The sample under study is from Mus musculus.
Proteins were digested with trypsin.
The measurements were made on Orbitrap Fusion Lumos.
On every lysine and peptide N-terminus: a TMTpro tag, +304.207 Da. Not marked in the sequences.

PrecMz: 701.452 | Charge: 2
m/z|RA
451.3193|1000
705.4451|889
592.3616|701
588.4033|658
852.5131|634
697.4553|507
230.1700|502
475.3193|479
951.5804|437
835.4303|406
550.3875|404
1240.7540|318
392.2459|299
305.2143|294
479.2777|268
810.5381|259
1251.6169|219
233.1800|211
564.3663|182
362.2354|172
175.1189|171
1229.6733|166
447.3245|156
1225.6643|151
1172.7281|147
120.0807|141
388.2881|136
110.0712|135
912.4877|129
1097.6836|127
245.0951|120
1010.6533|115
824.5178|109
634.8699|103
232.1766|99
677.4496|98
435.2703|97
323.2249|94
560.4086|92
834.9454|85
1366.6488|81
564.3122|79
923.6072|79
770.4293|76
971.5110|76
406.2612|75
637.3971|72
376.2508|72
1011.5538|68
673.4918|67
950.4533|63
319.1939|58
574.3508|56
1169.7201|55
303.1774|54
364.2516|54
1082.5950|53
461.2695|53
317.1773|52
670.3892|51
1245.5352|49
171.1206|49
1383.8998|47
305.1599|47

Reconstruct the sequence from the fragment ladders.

In neutral form, the 2+ precursor at m/z 701.452 has a mass of 1400.889 Da.

The y-ion series, read from the C-terminus, with a start of 19.018 (water plus a proton):
y1 451.3193: +432.3015 = K(+304.21)
y2 550.3875: +99.0682 = V
y3 697.4553: +147.0678 = F
y4 810.5381: +113.0828 = L/I
y6 1010.6533: +200.1152 = a gap (could be L/I + S, or T + V, in either order)
Interval from the last y ion to the full peptide (MH+): 391.24 = S with the terminal +304.21

b ladder (N-terminus first), start = proton (1.007):
b1 392.2459: +391.2386 = S with the terminal +304.21
b2 479.2777: +87.0318 = S
b3 592.3616: +113.0839 = L/I
b4 705.4451: +113.0835 = L/I
b5 852.5131: +147.0680 = F
b6 951.5804: +99.0673 = V
MH+ minus water minus the last b ion: 432.31 = K(+304.21)

So the match is SSLLFVK, and its mass works out to 1400.889 Da. Note that the steps do not separate L from I.

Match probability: 0.99
What each peak is: 120.0807 (F immonium) | 305.2143 (tag ion) | 364.2516 (a1) | 392.2459 (b1) | 451.3193 (y1) | 461.2695 (b2-18) | 479.2777 (b2) | 550.3875 (y2) | 564.3663 (a3) | 574.3508 (b3-18) | 592.3616 (b3) | 677.4496 (a4) | 697.4553 (y3) | 705.4451 (b4) | 810.5381 (y4) | 824.5178 (a5) | 852.5131 (b5) | 951.5804 (b6) | 1010.6533 (y6)